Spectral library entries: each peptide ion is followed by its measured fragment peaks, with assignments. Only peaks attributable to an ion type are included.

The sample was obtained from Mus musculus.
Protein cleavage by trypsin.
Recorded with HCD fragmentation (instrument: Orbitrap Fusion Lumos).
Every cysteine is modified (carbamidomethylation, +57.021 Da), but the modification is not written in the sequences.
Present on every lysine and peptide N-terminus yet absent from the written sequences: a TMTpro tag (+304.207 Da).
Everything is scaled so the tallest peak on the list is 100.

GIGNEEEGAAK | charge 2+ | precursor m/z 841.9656
305.214	71	intact tag
362.236	100	b1
451.319	100	y1
475.320	31	b2
522.359	71	y2
646.386	28	b4
650.417	56	y4
775.427	45	b5
779.464	30	y5
904.472	31	b6
908.492	26	y6
1033.510	31	b7
1034.516	32	b7 M+1
1090.538	39	b8
1161.570	42	b9
Probability correct: 99%

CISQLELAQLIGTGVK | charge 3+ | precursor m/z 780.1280
101.071	10	immonium Q
200.103	10	AQ internal
243.134	23	LE internal
305.215	18	intact tag
313.187	11	LAQ internal
451.320	100	y1
465.245	11	b1
550.386	26	y2
578.328	33	b2
607.411	50	y3
665.362	21	b3
708.456	34	y4
747.470	21	y5-H2O
765.481	82	y5
775.407	11	b4-H2O
793.419	90	b4
878.565	35	y6
906.501	30	b5
991.653	10	y7
1035.547	97	b6
1148.632	26	b7
1219.667	39	b8
1347.718	15	b9
Probability correct: 99%

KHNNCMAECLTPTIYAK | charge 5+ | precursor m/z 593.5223
136.076	57	immonium Y
171.113	20	TP-CO internal
181.097	31	TP-H2O internal
199.108	18	TP internal
368.225	9	b4 3+
421.569	39	b5 3+
437.792	12	b2 2+
451.321	88	y1
465.249	22	b6 3+
488.929	31	b7 3+
494.814	10	b3 2+
522.358	100	y2
531.943	35	b8 3+
532.277	40	b8 3+ M+1
551.835	13	b4 2+
585.287	28	b9 3+
585.621	34	b9 3+ M+1
631.851	14	b5 2+
685.422	74	y3
697.371	24	b6 2+
732.890	23	b7 2+
733.391	24	b7 2+ M+1
797.411	45	b8 2+
797.913	52	b8 2+ M+1
798.505	9	y4
877.426	20	b9 2+
877.928	29	b9 2+ M+1
Probability correct: 99%